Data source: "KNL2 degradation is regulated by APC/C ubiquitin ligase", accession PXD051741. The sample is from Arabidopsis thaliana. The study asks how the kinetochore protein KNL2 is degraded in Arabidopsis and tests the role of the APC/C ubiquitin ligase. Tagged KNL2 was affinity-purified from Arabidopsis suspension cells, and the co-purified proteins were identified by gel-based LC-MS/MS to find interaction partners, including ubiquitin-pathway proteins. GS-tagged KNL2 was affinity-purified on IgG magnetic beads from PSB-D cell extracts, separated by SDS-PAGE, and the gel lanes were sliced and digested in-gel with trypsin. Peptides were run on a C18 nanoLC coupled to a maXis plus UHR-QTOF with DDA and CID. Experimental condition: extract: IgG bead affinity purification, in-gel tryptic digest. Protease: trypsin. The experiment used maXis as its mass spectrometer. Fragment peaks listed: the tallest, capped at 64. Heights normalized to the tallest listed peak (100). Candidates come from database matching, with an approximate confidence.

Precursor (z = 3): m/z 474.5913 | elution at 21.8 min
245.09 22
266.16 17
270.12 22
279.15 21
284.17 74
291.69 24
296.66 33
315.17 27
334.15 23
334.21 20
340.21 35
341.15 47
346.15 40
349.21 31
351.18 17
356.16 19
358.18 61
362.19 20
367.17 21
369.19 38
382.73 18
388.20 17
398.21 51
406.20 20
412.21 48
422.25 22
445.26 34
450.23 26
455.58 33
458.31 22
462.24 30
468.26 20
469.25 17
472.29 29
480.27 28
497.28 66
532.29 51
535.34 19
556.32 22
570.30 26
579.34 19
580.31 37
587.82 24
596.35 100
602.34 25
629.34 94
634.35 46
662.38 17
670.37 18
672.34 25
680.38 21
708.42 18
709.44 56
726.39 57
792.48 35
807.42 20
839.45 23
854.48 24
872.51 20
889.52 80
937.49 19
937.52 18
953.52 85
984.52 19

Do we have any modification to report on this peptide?
Yes, it carries oxidation on M7.

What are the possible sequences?
- GPGEKPM[Oxidation]IVVNHK: 0.99

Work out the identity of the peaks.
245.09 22 ?
266.16 17 ?
270.12 22 ?
279.15 21 ?
284.17 74 y2
291.69 24 ?
296.66 33 ?
315.17 27 ?
334.15 23 ?
334.21 20 ?
340.21 35 ?
341.15 47 b4
346.15 40 ?
349.21 31 ?
351.18 17 internal-VNH
356.16 19 ?
358.18 61 internal-PM[Oxidation]I
362.19 20 ?
367.17 21 ?
369.19 38 ?
382.73 18 ?
388.20 17 ?
398.21 51 y3
406.20 20 ?
412.21 48 ?
422.25 22 ?
445.26 34 ?
450.23 26 ?
455.58 33 y12+++
458.31 22 ?
462.24 30 ?
468.26 20 ?
469.25 17 b5
472.29 29 ?
480.27 28 ?
497.28 66 y4
532.29 51 ?
535.34 19 ?
556.32 22 internal-PM[Oxidation]IVV
570.30 26 ?
579.34 19 ?
580.31 37 ?
587.82 24 ?
596.35 100 y5
602.34 25 y11-CH4SO++
629.34 94 ?
634.35 46 y11++
662.38 17 ?
670.37 18 ?
672.34 25 ?
680.38 21 ?
708.42 18 ?
709.44 56 y6
726.39 57 ?
792.48 35 y7-CH4SO
807.42 20 ?
839.45 23 y7-NH3
854.48 24 ?
872.51 20 ?
889.52 80 y8-CH4SO
937.49 19 ?
937.52 18 ?
953.52 85 y8
984.52 19 ?